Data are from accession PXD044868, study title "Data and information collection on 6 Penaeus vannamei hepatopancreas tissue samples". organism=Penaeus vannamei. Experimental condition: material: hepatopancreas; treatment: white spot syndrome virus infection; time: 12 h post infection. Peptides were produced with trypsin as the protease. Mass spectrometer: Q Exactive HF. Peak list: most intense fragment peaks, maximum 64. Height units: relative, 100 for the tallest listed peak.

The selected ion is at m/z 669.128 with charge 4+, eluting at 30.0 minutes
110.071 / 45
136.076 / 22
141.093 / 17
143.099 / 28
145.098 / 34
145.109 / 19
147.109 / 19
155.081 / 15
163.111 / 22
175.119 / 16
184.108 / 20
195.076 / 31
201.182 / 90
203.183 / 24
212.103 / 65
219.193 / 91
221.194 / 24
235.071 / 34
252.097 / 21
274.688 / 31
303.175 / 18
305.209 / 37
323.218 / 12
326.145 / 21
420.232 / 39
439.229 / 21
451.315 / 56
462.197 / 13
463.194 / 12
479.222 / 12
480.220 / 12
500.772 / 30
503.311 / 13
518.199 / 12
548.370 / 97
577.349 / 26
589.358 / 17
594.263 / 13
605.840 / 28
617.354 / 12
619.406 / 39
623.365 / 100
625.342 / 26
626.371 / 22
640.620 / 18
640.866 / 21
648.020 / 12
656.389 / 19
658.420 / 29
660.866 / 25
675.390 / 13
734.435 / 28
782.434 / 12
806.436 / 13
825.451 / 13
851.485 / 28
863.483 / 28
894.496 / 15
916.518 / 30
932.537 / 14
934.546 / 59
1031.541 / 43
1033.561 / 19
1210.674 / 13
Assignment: NPGPNNLVPQK[+304.2054]PLHEDAPK[+304.2054], 99%
PTMs: an iTRAQ 8-plex tag on K11 and an iTRAQ 8-plex tag on K19
Chemical formula: C105[13C]14H193N33[15N]2O34
Theoretical neutral mass: 2672.4860 Da
Protein's organism: Penaeus vannamei
Measured neutral mass: 2672.483 Da
Stretches of unproven order: G3-N5, P9-K11, P12-L13
Peak annotations:
imm(H)	110.071
int. PG	155.081
a_2	184.108
b_2-NH3	195.076
b_2	212.103
b_3-NH3	252.097
y_2²⁺	274.688
int. PNN	326.145
int. PNNL	439.229
y_1	451.315
b_5-NH3	463.194
b_5	480.220
y_6²⁺	500.772
y_2	548.370
b_6	594.263
y_8²⁺	605.840
y_3	619.406
y_11³⁺	623.365
y_18⁴⁺	640.620
y_18⁴⁺ iso1	640.866
y_12³⁺	656.389
int. PQK[+304.2054]	658.420
y_4	734.435
y_5	863.483
y_11²⁺	934.546
y_8	1210.674